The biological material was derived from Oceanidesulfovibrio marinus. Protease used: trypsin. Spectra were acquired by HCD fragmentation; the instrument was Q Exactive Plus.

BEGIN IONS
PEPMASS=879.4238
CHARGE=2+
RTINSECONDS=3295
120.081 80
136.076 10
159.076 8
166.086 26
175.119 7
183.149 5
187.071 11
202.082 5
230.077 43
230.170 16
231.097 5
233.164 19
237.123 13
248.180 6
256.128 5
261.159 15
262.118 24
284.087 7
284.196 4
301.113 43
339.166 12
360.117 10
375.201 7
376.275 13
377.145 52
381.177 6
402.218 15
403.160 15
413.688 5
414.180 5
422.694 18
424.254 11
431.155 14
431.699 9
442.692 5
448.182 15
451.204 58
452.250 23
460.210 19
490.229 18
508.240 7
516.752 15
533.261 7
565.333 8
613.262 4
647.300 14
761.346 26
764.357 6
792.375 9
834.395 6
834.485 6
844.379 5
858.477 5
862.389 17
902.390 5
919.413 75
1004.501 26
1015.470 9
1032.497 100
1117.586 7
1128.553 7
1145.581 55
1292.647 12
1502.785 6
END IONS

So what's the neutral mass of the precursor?
It is 1756.833 Da, since (m/z − 1.00728) × 2 gives that value.

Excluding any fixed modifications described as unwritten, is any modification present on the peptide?
Yes. What should be reported: a TMT 6/10/11-plex tag on the N-terminus.

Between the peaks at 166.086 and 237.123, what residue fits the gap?
The match is alanine (A): gap 71.037, residue mass 71.037.

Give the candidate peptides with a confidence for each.
1. (+229.16)-GDMNNTGLLFNDAF 99%

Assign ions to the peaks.
- 166.086: y1+
- 237.123: y2+
- 613.262: y5+
- 402.218: b2+
- 533.261: b3+
- 647.300: b4+
- 761.346: b5+
- 862.389: b6+
- 919.413: b7+
- 1032.497: b8+
- 1145.581: b9+
- 1292.647: b10+
- 448.182: y4-H2O+
- 844.379: b6-H2O+
- 902.390: b7-NH3+
- 1015.470: b8-NH3+
- 1128.553: b9-NH3+
- 834.395: a6+
- 1004.501: a8+
- 1117.586: a9+
- 159.076: internal-TG
- 187.071: internal-DA
- 202.082: internal-ND-CO
- 230.077: internal-ND
- 233.164: internal-LF-CO
- 261.159: internal-LF
- 262.118: internal-FN
- 284.196: internal-GLL
- 301.113: internal-NDA
- 375.201: internal-LFN
- 377.145: internal-FND
- 490.229: internal-LFND
- 120.081: imm(F)
- 230.170: tag ion

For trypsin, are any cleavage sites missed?
No, none.

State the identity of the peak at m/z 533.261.
The peak at m/z 533.261 is the ion b3+, which here means the first 3 residues (GDM), charge 1+.

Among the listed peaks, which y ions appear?
y1, y2 and y5.